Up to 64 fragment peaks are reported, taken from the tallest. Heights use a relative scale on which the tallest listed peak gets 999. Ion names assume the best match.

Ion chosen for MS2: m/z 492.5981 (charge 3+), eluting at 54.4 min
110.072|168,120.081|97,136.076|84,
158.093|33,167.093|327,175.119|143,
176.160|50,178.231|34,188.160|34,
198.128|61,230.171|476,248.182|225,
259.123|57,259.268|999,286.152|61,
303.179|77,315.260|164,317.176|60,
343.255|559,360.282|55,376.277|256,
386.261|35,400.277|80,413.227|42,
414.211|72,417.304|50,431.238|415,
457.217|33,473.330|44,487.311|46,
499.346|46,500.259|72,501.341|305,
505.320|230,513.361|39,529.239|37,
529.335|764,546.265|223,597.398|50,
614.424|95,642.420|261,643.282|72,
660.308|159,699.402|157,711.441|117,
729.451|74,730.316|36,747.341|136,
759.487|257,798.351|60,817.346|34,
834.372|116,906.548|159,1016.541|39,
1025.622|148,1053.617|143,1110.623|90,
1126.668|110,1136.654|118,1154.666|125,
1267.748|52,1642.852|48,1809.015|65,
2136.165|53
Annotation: 175.119 = y1 +R | 303.179 = y2 +Q | 431.238 = y3 +Q | 546.265 = y4 +D | 660.308 = y5 +N | 747.341 = y6 +S | 834.372 = y7 +S | 343.255 = b1 +[+229.1629]-L | 529.335 = b2 +W | 642.420 = b3 +L | 729.451 = b4 +S | 158.093 = y1-NH3 | 286.152 = y2-NH3 | 413.227 = y3-H2O | 414.211 = y3-NH3 | 529.239 = y4-NH3 | 643.282 = y5-NH3 | 730.316 = y6-NH3 | 817.346 = y7-NH3 | 711.441 = b4-H2O | 315.260 = a1 | 501.341 = a2 | 614.424 = a3 | 230.171 = cleaved tag
Assignment: [+229.1629]-LWLSSNDQQR, probability 0.99
PTMs: a TMT 6/10/11-plex tag on the N-terminus
Formula: C61[13C]4H103N18[15N]O20
Theoretical neutral mass: 1474.7731 Da
Precursor mass error: -0.4 ppm

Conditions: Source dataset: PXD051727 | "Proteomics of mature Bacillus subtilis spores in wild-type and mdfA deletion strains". Species: Bacillus subtilis PY79. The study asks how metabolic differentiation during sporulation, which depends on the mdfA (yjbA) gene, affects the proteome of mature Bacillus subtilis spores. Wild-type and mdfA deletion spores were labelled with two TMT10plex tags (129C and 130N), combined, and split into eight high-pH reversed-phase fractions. Sample conditions: strain: PY79; material: mature spores; extract: high pH reversed-phase peptide fraction; fraction: 6. Cleaved with trypsin. Instrument = Orbitrap Fusion.